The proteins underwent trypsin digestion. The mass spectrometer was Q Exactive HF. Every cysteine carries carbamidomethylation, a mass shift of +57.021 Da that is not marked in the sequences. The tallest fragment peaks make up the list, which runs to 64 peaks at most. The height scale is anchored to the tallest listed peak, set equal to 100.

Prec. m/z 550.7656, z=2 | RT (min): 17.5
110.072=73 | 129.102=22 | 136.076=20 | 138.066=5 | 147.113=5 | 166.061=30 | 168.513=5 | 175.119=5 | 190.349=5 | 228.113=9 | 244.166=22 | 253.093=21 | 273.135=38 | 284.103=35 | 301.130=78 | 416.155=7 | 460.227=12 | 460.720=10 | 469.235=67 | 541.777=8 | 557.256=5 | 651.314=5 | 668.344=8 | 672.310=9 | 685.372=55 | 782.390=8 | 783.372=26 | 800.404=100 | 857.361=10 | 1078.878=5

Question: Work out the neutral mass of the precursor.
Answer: 1099.517 Da, calculated as (m/z − 1.00728) × 2.

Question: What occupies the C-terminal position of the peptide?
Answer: Lysine, i.e. K.

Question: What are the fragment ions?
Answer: [(147.113, "y(1)"), (244.166, "y(2)"), (685.372, "y(6)"), (800.404, "y(7)"), (469.235, "y(8)++"), (301.130, "b(2)"), (416.155, "b(3)"), (857.361, "b(7)"), (129.102, "y(1)-H2O"), (668.344, "y(6)-NH3"), (782.390, "y(7)-H2O"), (783.372, "y(7)-NH3"), (460.227, "y(8)-H2O++"), (460.720, "y(8)-NH3++"), (273.135, "a(2)"), (253.093, "internal HD"), (110.072, "imm(H)"), (136.076, "imm(Y)")]

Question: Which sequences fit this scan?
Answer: YHDGNRNPK
Confidence in the match: firm, 99%

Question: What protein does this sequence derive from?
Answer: Prolyl 4-hydroxylase subunit alpha-1 (P4HA1, P13674), residues 312 to 320.

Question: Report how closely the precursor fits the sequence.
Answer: The calculated m/z comes out at 550.7652, for an error of +0.7 ppm.

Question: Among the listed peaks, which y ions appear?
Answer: y1, y2, y6, y7 and y8.

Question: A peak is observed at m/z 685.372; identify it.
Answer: Identity of m/z 685.372: y(6) - the last 6 residues (GNRNPK), charge 1+.